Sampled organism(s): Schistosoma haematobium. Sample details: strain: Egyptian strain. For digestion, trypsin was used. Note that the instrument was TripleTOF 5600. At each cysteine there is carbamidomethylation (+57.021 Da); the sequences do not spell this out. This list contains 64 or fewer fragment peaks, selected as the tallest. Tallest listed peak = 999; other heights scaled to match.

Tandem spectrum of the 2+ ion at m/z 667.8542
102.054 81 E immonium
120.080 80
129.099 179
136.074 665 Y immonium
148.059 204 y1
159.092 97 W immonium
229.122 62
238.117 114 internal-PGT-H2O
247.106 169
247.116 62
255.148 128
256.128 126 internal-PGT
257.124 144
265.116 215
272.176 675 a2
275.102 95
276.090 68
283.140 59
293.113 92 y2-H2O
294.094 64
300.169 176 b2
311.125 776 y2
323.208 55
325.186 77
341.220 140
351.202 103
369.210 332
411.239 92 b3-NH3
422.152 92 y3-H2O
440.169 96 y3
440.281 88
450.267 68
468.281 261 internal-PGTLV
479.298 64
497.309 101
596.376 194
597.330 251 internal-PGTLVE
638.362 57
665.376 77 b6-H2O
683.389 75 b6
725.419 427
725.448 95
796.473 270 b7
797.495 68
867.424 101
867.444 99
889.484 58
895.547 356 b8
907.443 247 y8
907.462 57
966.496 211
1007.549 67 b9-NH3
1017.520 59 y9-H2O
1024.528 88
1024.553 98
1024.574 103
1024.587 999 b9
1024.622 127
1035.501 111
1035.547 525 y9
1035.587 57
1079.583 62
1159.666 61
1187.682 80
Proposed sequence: WIKPGTLVEYE
P(correct): 0.99
Mods: none
Formula: C64H95N13O18
Monoisotopic mass: 1333.6918 Da
Precursor error: +1.5 ppm
Matched intensity: 59%
Backbone bonds with an ion: 7 of 10
Neutral mass: 1333.694 Da
Order not fixed by the main ion series: W1-I2, P4-T6